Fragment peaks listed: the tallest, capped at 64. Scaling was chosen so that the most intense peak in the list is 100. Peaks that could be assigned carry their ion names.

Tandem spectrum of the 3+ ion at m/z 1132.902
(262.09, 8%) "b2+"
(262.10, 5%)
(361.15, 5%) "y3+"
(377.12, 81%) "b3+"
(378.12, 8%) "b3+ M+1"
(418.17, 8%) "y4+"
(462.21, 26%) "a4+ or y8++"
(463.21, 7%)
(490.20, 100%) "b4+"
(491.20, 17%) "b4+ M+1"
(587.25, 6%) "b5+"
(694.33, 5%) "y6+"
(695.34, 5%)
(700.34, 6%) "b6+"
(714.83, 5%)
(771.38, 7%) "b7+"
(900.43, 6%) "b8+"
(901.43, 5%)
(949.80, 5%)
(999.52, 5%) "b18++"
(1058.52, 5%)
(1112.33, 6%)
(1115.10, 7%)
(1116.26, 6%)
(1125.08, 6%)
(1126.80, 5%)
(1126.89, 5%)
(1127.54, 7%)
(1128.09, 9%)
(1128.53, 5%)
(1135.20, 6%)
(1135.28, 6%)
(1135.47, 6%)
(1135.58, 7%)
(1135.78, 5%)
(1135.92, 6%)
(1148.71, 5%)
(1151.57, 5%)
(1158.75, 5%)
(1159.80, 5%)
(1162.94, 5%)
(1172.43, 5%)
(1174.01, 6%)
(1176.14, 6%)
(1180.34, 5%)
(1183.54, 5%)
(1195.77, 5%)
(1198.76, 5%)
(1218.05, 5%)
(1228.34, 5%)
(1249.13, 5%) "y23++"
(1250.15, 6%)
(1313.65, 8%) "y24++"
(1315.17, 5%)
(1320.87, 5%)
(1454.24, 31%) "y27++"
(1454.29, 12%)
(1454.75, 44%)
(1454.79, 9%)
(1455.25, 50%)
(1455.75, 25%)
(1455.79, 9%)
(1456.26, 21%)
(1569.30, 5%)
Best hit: NFDIPIAEPVWFKAGAQIFSEGGLDYLGDAR
ID confidence: 90%
PTMs: none | Molecular formula: C158H230N38O46 | Theoretical neutral mass: 3395.6826 Da | Bonds covered: 11 of 30 | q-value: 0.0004

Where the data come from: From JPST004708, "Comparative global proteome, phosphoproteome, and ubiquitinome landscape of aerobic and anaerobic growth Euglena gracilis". Sample: Euglena gracilis. Conditions of this sample: strain: NIES-48; material: cells; treatment: aerobic; medium: nitrogen-free modified Cramer-Myers medium pH 3.5; extract: K-epsilon-GG ubiquitin remnant peptide enrichment; method: timsTOF HT, 60 min gradient, DDA. The proteins were cleaved with trypsin. MS2 resolution: low (0.5 m/z tolerance).